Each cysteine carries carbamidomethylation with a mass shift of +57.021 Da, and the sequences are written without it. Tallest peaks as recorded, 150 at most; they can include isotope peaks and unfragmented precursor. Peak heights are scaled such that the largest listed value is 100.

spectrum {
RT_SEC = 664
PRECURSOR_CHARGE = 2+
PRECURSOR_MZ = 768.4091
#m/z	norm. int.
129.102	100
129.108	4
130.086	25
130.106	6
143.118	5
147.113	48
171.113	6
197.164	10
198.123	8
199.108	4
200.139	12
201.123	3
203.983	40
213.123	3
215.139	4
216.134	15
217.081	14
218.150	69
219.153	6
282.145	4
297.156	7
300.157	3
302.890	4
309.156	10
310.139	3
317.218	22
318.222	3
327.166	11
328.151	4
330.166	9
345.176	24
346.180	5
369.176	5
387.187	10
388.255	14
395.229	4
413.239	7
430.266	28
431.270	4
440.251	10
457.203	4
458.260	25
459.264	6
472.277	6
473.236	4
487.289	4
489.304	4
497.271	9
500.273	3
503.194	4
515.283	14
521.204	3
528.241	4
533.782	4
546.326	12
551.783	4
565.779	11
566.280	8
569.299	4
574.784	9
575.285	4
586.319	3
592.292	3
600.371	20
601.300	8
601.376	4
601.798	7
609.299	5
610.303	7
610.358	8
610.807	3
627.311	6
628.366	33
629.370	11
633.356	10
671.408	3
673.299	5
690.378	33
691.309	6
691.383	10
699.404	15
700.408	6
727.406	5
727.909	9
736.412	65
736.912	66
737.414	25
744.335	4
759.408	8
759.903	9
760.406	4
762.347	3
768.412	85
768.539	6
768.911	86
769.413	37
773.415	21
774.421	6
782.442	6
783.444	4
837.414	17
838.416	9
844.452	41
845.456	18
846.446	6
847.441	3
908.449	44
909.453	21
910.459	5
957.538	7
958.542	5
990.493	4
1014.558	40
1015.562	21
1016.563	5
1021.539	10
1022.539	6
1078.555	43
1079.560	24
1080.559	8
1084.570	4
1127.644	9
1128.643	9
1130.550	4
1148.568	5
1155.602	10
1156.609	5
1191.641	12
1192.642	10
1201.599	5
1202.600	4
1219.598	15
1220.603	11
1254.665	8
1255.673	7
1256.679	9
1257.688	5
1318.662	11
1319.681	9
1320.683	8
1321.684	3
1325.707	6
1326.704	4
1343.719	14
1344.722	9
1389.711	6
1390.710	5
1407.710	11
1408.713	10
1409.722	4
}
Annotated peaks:
y1-H2O	129.102
precursor 2+ isotope	768.911
precursor 2+	768.412
y2	218.150
precursor-CH4SO 2+ isotope	736.912
precursor-CH4SO 2+	736.412
y1	147.113
y10	908.449
y12	1078.555
y10-CH4SO	844.452
y12-CH4SO	1014.558
precursor 2+ 2nd isotope	769.413
b6	628.366
y8	690.378
a4	430.266
b4	458.260
precursor-CH4SO 2+ 2nd isotope	737.414
y1-NH3	130.086
y12 isotope	1079.560
b3	345.176
y3	317.218
y10 isotope	909.453
y9-CH4SO	773.415
y12-CH4SO isotope	1015.562
a6	600.371
y10-CH4SO isotope	845.456
y9	837.414
b7	699.404
b2	216.134
b13	1219.598
y15-CH4SO	1343.719
y4	388.255
int SE	217.081
b5	515.283
y2-H2O	200.139
y13	1191.641
y6	546.326
b12-H2O 2+	565.779
b13 isotope	1220.603
y15	1407.710
b6 isotope	629.370
b3-H2O	327.166
b14	1318.662
y8 isotope	691.383
b13-CH4SO	1155.602
y7	633.356
y15 isotope	1408.713
int SEIG	387.187
y11	1021.539
b4-H2O	440.251
y13 isotope	1192.642
y13-CH4SO	1127.644
y13-CH4SO isotope	1128.643
y14-CH4SO	1256.679
b5-H2O	497.271
int SEI	330.166
y9 isotope	838.416
b12 2+	574.784
y15-CH4SO isotope	1344.722
precursor-H2O 2+ isotope	759.903
y12 2nd isotope	1080.559
b14-CH4SO	1254.665
b6-H2O	610.358
b12-H2O 2+ isotope	566.280
precursor-H2O 2+	759.408
b13-H2O 2+	601.300
b2-H2O	198.123
y11-CH4SO	957.538
b13 2+	610.303
b13-H2O 2+ isotope	601.798
int EIGI	413.239
b14-CH4SO isotope	1255.673
b4 isotope	459.264
b8	846.446
y2 isotope	219.153
y9-CH4SO isotope	774.421
int IG	171.113
b15	1389.711
b8-CH4SO	782.442
b15-CH4SO	1325.707
y1-H2O isotope	130.106
y11 isotope	1022.539
b7 isotope	700.408
y5-NH3	472.277
b12	1148.568
b15 isotope	1390.710
y10 2nd isotope	910.459
int IG-CO	143.118
y11-CH4SO isotope	958.542
b3 isotope	346.180
y12-CH4SO 2nd isotope	1016.563
b13-CH4SO isotope	1156.609
y14-CH4SO isotope	1257.688
b2-NH3	199.108
b3-NH3	328.151
b12-H2O	1130.550
precursor-H2O 2+ 2nd isotope	760.406
y5	489.304
y15 2nd isotope	1409.722
b15-CH4SO isotope	1326.704
a5	487.289
a4 isotope	431.270
b12-CH4SO	1084.570
b10	990.493
b8-CH4SO isotope	783.444
int EIG-H2O	282.145
b12 2+ isotope	575.285
a6 isotope	601.376
y3 isotope	318.222
b13 2+ isotope	610.807
int EIG	300.157
y2-NH3	201.123
a7	671.408
Best hit: KSEIGIAM[+15.9949]GSGTAVAK
Probability correct: 0.99
Mods: oxidation on M8
Molecular formula: C64H114N18O23S
Mass error: +0.8 ppm
Protein match: Sarcoplasmic/endoplasmic reticulum calcium ATPase 2 (Atp2a2, O55143)
Species: Mus musculus
Neutral mass: 1534.804 Da
Stretches of unproven order: none

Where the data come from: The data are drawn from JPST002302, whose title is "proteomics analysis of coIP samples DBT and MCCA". Sample species: Mus musculus. Recorded for this sample: treatment: IgG control pull-down. Protein cleavage by trypsin. Peptides were fragmented with HCD and the spectra were recorded on Q Exactive.